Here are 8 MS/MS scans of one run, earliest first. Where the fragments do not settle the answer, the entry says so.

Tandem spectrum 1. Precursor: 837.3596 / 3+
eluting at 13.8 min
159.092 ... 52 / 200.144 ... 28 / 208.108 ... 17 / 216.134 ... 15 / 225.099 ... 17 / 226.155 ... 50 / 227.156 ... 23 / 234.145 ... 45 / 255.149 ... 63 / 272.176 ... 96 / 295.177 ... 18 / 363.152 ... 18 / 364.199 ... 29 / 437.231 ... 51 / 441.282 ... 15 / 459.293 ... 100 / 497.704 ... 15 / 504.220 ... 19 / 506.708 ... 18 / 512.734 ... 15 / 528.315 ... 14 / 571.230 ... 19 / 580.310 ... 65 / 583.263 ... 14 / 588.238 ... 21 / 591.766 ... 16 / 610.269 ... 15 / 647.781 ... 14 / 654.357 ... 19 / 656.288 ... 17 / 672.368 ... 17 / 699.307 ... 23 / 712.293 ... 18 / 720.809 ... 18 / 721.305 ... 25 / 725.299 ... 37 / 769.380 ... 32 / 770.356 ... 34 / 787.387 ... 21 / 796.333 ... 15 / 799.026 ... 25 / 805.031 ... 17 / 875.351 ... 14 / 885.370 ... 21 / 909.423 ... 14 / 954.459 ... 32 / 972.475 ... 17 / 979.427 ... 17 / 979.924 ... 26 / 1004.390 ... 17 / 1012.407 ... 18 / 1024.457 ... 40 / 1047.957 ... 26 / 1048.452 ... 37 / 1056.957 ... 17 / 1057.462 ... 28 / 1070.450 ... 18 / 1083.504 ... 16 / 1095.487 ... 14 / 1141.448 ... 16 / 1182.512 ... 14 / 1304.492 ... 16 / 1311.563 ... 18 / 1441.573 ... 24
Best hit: WLHSGRGDDASEEGQN[Deamidated]GS[Phospho]SPKSK
P(correct): 90%
Elemental formula: C99H153N32O43P | Theoretical neutral mass: 2509.0507 Da
Marked peaks: 234.145 y2, 459.293 y4, 770.356 y7, 885.370 y8, 1070.450 y10, 437.231 b3, 909.423 b8, 1024.457 b9, 512.734 b9++, 1095.487 b10, 1182.512 b11, 591.766 b11++, 1311.563 b12, 656.288 b12++, 720.809 b13++, 216.134 y2-H2O, 441.282 y4-H2O, 528.315 y5-H2O, 672.368 y7-H3PO4, 787.387 y8-H3PO4, 972.475 y10-H3PO4, 1056.957 y21-H3PO4++, 504.220 b9-NH3++, 583.263 b11-NH3++, 647.781 b12-NH3++, 712.293 b13-NH3++, 272.176 a2, 225.099 HS internal, 226.155 PK internal, 159.092 immonium W, 721.305 b13++ iso1, 1057.462 y21-H3PO4++ iso1

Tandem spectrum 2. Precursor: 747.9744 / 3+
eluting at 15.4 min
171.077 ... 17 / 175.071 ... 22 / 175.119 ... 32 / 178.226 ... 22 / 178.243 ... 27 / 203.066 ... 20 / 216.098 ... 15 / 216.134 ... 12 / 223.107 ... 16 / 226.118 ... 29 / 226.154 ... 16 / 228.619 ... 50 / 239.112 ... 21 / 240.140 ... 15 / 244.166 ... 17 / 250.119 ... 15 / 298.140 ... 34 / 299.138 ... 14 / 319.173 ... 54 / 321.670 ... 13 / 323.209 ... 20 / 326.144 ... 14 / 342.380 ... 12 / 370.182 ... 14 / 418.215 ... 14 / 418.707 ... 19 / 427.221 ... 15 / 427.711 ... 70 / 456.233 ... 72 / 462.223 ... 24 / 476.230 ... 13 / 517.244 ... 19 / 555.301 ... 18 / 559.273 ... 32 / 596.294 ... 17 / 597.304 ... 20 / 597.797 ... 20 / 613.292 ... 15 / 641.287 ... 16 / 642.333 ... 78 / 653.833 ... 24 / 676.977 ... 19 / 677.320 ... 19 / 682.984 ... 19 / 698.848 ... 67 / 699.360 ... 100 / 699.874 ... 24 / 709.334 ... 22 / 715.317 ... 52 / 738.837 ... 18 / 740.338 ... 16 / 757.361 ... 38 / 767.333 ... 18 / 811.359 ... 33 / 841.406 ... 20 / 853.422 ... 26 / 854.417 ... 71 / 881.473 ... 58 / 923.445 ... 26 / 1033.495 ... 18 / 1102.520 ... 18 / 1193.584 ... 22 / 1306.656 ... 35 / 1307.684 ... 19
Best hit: DSLSTHTS[Phospho]PSQS[Phospho]PNSVHGSR via the M+1 peak
P(correct): 35%
Other candidates: DSLSTHT[Phospho]SPSQS[Phospho]PNSVHGSR via the M+1 peak (prob. 10%); DSLSTHT[Phospho]S[Phospho]PSQSPN[Deamidated]SVHGSR (prob. 10%); DSLSTHTS[Phospho]PS[Phospho]QSPNSVHGSR via the M+1 peak (prob. 10%)
Marked peaks, assuming the first: 175.119 y1, 319.173 y3, 456.233 y4, 228.619 y4++, 555.301 y5, 642.333 y6, 321.670 y6++, 853.422 y8, 427.221 y8++, 203.066 b2, 641.287 b6, 370.182 y7-NH3++, 418.215 y8-H2O++, 418.707 y8-NH3++, 298.140 b3-H2O, 811.359 b8-H3PO4, 175.071 a2, 613.292 a6, 326.144 STH internal

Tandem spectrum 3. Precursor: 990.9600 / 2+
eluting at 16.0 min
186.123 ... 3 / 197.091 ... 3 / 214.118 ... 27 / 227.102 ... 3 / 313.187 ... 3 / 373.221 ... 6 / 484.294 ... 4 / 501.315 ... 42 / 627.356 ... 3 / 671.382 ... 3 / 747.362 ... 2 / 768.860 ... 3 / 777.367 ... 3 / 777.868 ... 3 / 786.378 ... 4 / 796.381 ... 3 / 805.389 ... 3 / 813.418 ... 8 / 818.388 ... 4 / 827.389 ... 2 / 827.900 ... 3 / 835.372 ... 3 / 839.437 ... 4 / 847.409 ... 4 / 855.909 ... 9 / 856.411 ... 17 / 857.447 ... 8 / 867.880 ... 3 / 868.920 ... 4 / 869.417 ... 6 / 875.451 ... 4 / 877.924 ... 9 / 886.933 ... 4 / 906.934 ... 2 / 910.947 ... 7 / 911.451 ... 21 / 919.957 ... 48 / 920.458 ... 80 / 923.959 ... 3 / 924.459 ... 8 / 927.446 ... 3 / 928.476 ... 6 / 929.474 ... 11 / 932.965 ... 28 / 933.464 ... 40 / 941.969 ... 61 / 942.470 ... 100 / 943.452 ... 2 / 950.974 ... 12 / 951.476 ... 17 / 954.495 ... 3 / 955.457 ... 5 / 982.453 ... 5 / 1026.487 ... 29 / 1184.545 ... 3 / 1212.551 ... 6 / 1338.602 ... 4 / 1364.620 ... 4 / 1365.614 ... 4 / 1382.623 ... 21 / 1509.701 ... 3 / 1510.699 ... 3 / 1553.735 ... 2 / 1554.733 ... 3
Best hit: VNVPEESRN[Deamidated]GETS[Phospho]PRTK
P(correct): 85%
Elemental formula: C77H130N25O34P | Theoretical neutral mass: 1979.8950 Da
Marked peaks: 501.315 y4, 214.118 b2, 313.187 b3, 911.451 b8, 1026.487 b9, 1212.551 b11, 671.382 y6-H3PO4, 857.447 y8-H3PO4, 197.091 b2-NH3, 1382.623 b13-H3PO4, 818.388 b15-H3PO4++, 868.920 b16-H3PO4++, 186.123 a2, 941.969 prec-H3PO4++, 869.417 b16-H3PO4++ iso1, 942.470 prec-H3PO4++ iso1

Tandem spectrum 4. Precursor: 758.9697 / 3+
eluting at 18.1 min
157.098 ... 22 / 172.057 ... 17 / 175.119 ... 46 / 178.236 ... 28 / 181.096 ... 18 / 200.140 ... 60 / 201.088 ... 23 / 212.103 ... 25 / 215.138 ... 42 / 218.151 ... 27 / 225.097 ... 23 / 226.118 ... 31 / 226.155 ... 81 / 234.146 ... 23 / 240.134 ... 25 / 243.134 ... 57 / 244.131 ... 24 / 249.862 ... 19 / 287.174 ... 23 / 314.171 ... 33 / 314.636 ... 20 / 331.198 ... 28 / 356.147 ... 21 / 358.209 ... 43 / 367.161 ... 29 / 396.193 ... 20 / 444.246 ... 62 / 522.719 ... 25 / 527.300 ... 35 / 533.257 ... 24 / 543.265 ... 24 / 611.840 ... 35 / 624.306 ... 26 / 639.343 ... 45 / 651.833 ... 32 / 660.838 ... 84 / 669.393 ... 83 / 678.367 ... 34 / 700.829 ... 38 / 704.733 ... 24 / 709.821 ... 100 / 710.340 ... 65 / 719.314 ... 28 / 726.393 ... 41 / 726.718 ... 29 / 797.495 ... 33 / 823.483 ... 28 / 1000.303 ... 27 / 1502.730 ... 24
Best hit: LEAVSHTSDM[Oxidation]HC[Carbamidomethyl]GY[Phospho]GDSPSK via the M+1 peak
P(correct): 20%
Other candidates: LEAVSHTSDM[Oxidation]HC[Carbamidomethyl]GYGDS[Phospho]PSK via the M+1 peak (prob. 10%); LEAVS[Phospho]HTSDM[Oxidation]HC[Carbamidomethyl]GYGDSPSK via the M+1 peak (prob. 5%)
Marked peaks, assuming the first: 234.146 y2, 331.198 y3, 533.257 y5, 243.134 b2, 314.171 b3, 157.098 y3-H2O++, 215.138 a2

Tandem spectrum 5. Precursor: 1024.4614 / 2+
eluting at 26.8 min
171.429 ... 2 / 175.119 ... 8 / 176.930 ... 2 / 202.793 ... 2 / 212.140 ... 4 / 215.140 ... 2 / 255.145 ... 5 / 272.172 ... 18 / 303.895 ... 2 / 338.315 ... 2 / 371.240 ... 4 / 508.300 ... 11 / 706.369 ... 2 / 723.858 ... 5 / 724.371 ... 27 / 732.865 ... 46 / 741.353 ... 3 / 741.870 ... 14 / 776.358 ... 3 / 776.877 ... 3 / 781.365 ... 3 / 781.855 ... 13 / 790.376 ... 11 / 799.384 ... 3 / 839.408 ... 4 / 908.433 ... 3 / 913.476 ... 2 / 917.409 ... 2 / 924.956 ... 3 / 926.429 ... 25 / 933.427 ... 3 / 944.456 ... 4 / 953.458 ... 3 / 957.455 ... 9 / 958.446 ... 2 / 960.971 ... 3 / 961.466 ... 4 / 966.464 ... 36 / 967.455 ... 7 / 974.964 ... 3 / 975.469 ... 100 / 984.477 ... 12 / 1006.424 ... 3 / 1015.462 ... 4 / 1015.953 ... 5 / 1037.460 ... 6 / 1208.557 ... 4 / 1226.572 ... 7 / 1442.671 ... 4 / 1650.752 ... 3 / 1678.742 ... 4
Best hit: EIQN[Deamidated]GT[Phospho]LRESDSEHVPR
P(correct): 90%
Elemental formula: C80H131N26O35P | Theoretical neutral mass: 2046.9008 Da
Marked peaks: 175.119 y1, 272.172 y2, 371.240 y3, 508.300 y4, 724.371 y6, 839.408 y7, 926.429 y8, 781.855 y13++, 255.145 y2-NH3, 706.369 y6-H2O, 908.433 y8-H2O, 1037.460 y9-H2O, 732.865 y13-H3PO4++, 790.376 y14-H3PO4++, 1226.572 b11-H3PO4, 1678.742 b15-H3PO4, 215.140 a2, 975.469 prec-H3PO4++, 1015.462 prec-H2O++, 1015.953 prec-NH3++

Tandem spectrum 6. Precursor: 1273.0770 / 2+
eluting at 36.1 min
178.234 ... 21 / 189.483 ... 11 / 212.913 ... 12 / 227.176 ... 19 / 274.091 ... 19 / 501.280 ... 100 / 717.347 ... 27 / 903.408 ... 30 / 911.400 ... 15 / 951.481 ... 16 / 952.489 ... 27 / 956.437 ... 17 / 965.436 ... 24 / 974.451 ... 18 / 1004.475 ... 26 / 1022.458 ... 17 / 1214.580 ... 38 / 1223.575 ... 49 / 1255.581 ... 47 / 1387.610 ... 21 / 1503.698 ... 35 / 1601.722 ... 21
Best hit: IISANGC[Carbamidomethyl]KVDNSS[Phospho]LTGESEPQTR via the M+2 peak
P(correct): 30%
Other candidates: IISANGC[Carbamidomethyl]KVDNS[Phospho]SLTGESEPQTR via the M+2 peak (prob. 25%); IIS[Phospho]AN[Deamidated]GC[Carbamidomethyl]KVDNSSLTGESEPQTR via the M+1 peak (prob. 15%); IIS[Phospho]ANGC[Carbamidomethyl]KVDNSSLTGESEPQTR via the M+2 peak (prob. 10%)
Marked peaks, assuming the first: 501.280 y4, 717.347 y6, 903.408 y8, 1004.475 y9, 227.176 b2, 1601.722 y15-H3PO4

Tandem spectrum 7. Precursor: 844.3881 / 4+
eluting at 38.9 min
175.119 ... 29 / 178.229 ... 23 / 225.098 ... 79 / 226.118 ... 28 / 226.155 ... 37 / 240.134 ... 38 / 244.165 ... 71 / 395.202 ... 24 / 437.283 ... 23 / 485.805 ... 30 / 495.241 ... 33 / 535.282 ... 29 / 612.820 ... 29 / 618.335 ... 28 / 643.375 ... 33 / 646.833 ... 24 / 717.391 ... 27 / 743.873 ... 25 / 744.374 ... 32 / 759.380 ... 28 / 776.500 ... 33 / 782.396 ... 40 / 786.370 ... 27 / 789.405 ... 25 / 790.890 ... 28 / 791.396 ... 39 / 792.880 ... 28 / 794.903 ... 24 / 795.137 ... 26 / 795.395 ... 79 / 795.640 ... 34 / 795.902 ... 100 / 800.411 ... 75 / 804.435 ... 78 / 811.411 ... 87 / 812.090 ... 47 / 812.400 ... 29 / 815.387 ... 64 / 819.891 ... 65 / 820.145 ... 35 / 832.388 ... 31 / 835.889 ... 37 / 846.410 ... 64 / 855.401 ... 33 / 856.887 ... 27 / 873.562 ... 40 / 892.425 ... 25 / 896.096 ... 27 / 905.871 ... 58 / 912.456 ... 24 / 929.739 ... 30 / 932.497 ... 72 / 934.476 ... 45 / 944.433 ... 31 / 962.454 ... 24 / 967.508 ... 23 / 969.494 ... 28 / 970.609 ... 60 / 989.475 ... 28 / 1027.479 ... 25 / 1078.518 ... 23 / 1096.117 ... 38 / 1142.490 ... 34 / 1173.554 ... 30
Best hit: HSGIQDSQKEQDLRS[Phospho]PPS[Phospho]PGHQSVQAFPR via the M+1 peak
P(correct): 55%
Other candidates: HSGIQDS[Phospho]QKEQDLRSPPS[Phospho]PGHQSVQAFPR via the M+1 peak (prob. 30%)
Marked peaks, assuming the first: 175.119 y1, 618.335 y5, 804.435 y7, 932.497 y8, 535.282 y9++, 792.880 y14++, 225.098 b2, 395.202 b4, 646.833 y12-H3PO4++, 743.873 y14-H3PO4++, 846.410 b15-H3PO4++, 744.374 y14-H3PO4++ iso1

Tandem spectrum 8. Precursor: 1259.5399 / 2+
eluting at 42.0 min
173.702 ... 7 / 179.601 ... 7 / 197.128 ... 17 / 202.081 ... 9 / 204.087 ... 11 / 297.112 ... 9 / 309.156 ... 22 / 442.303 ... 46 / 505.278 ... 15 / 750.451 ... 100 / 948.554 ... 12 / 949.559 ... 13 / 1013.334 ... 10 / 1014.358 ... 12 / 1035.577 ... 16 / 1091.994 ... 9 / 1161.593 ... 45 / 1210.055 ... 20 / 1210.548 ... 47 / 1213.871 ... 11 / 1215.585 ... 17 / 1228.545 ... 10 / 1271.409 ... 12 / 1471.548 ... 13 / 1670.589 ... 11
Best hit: SNSQC[Carbamidomethyl]DS[Phospho]HDEEISPTPPNPVVK via the M+1 peak
P(correct): 35%
Other candidates: SNS[Phospho]QC[Carbamidomethyl]DSHDEEISPTPPNPVVK via the M+1 peak (prob. 35%); S[Phospho]NSQC[Carbamidomethyl]DSHDEEISPTPPNPVVK via the M+1 peak (prob. 15%)
Marked peaks, assuming the first: 442.303 y4, 750.451 y7, 948.554 y9, 1035.577 y10, 202.081 b2, 1013.334 b9-H3PO4, 1271.409 b11-H3PO4, 1471.548 b13-H3PO4, 1210.055 prec-H3PO4++, 197.128 PV internal, 309.156 PPN internal, 505.278 PPNPV internal, 949.559 y9 iso1, 1210.548 prec-H3PO4++ iso1

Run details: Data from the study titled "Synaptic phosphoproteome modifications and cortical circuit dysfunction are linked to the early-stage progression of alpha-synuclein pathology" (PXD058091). Origin (species): Mus musculus. Digestion protease: trypsin. The instrument in this experiment was Orbitrap Fusion Lumos; ions were fragmented by HCD.